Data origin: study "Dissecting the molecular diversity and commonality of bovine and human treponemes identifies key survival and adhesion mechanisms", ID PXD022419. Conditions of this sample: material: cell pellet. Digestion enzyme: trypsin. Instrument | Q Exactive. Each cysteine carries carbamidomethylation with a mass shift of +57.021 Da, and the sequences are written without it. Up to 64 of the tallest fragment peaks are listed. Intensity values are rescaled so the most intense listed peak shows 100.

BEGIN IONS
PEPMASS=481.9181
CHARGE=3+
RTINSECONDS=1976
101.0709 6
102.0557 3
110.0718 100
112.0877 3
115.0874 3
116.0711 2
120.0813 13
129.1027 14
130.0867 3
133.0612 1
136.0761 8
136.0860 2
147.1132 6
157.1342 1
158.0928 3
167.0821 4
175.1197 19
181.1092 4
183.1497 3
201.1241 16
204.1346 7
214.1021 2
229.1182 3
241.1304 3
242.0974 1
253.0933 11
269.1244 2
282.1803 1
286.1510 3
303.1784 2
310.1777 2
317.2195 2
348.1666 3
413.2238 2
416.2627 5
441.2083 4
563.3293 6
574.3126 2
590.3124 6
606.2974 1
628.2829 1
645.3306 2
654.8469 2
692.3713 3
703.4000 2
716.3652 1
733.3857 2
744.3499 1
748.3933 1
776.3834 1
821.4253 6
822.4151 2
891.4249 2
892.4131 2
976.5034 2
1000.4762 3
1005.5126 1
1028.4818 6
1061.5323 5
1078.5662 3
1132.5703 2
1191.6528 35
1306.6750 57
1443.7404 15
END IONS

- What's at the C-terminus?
  That is arginine (R).

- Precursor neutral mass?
  1442.732 Da = 3 × (m/z − 1.00728).

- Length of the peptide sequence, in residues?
  It has 11 residues.

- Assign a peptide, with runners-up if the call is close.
  HDLTREEFLQR, almost certain, 99%

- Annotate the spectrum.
  imm. H 110.07
y10 1306.68
y9 1191.65
y1 175.12
int DL-CO 201.12
precursor 1443.74
imm. F 120.08
b2 253.09
b8 1028.48
y6 821.43
y4 563.33
imm. Q 101.07
y3 416.26
y8-NH3 1061.53
b7^2 441.21
imm. E 102.06
y5 692.37
imm. R-NH3 112.09
y8 1078.57
y1-NH3 158.09
int DL 229.12
b3-H2O 348.17
y2-NH3 286.15
y2 303.18
y10-NH3^2 645.33
b5-NH3 606.30

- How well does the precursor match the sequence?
  With a calculated m/z of 481.9162, the error comes to +4.0 ppm.

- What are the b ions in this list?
  b2, b7 and b8.